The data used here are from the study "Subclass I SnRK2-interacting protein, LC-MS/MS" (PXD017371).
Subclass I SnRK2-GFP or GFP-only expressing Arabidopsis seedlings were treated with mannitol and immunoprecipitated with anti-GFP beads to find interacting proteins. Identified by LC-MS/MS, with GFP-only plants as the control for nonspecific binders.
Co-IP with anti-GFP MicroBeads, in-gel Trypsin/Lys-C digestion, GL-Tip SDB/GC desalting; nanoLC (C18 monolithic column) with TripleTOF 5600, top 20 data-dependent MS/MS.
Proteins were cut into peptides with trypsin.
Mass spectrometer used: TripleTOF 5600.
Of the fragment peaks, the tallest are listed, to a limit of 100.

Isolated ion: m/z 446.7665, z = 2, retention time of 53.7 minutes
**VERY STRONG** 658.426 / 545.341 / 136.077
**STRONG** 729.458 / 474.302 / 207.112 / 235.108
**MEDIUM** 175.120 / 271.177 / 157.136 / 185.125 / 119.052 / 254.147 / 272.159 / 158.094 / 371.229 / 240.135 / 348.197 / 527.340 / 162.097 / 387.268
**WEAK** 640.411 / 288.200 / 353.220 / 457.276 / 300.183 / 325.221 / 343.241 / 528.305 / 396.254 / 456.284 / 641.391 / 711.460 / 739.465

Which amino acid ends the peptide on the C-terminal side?
R = arginine.

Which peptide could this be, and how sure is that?
YALASVLR, probability 99%

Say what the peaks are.
136.077 imm. Y
158.094 y1-NH3
175.120 y1
207.112 a2
235.108 b2
271.177 y2-NH3
272.159 int. LAS
288.200 y2
348.197 b3
371.229 int. LASV
387.268 y3
456.284 y4-H2O
457.276 y4-NH3
474.302 y4
527.340 y5-H2O
528.305 y5-NH3
545.341 y5
640.411 y6-H2O
641.391 y6-NH3
658.426 y6
711.460 y7-H2O
729.458 y7

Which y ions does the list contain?
y1, y2, y3, y4, y5, y6 and y7.

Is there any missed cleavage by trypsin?
None present.

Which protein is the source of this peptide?
Uncharacterized protein F14F8_60 (F14F8_60, Q9LFV8), residues 950 to 957 (other genes whose proteins hold it: 1).

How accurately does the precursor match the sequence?
The theoretical value, m/z 446.7662, yields a relative error of +0.7 ppm.